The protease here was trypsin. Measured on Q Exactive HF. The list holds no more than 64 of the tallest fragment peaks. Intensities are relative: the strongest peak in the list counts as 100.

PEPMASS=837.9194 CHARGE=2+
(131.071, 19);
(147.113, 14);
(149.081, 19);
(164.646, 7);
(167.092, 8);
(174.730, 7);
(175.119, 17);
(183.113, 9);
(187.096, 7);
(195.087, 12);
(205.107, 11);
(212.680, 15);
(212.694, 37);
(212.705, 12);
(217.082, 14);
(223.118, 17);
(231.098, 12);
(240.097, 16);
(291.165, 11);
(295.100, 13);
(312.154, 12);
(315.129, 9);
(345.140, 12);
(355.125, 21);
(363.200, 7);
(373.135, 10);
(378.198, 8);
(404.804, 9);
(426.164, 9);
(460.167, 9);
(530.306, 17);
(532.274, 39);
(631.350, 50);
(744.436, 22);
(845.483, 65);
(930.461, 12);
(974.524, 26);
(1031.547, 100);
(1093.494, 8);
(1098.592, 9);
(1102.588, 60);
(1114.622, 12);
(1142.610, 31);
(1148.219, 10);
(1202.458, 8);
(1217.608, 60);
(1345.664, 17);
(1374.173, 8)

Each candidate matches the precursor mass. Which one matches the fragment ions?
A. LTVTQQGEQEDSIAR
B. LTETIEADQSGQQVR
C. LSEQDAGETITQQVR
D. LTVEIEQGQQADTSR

C

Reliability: near certain
Marked peaks:
| m/z | ion |
|---|---|
| 175.12 | y1 |
| 183.11 | b2-H2O |
| 217.08 | SE internal |
| 231.10 | ET internal |
| 312.15 | b3-H2O |
| 315.13 | QDA internal |
| 345.14 | SEQ internal |
| 355.13 | EQD-H2O internal |
| 373.14 | EQD internal |
| 460.17 | SEQD internal |
| 530.31 | y4 |
| 631.35 | y5 |
| 744.44 | y6 |
| 845.48 | y7 |
| 974.52 | y8 |
| 1031.55 | y9 |
| 1102.59 | y10 |
| 1217.61 | y11 |
| 1345.66 | y12 |